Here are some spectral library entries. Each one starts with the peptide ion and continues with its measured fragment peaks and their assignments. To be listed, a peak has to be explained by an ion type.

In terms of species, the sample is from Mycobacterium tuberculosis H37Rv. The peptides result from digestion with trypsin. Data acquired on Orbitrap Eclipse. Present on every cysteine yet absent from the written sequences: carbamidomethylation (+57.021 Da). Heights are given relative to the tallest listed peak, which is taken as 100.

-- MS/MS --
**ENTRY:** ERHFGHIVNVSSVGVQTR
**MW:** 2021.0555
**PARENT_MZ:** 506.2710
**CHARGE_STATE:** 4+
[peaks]
110.071=7 [imm. H] 120.081=8 [imm. F] 175.119=18 [y1] 244.128=8 [int. SVG] 276.167=8 [y2] 382.684=31 [b6++] 404.228=27 [y3] 439.228=22 [b7++]
488.761=27 [b8++] 503.296=13 [y4] 536.781=11 [b9-H2O++] 545.783=85 [b9++] 560.317=100 [y5] 595.316=21 [b10++] 629.831=14 [b11-H2O++] 630.318=10 [b11-NH3++]
659.381=15 [y6] 746.414=25 [y7] 764.355=14 [b6]
Match probability: 99%

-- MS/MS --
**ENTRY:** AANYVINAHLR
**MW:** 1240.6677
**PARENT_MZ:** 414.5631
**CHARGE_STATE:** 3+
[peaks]
110.071=15 [imm. H] 115.086=38 [a2] 136.076=57 [imm. Y] 143.081=18 [b2] 175.119=39 [y1] 288.204=16 [y2] 362.217=11 [y6++] 377.183=12 [int. NYV]
408.236=13 [y3-NH3] 425.258=20 [y3] 496.301=31 [y4] 593.320=13 [y5-NH3] 610.343=86 [y5] 706.400=8 [y6-NH3] 723.428=100 [y6] 822.497=39 [y7]
Match probability: 99%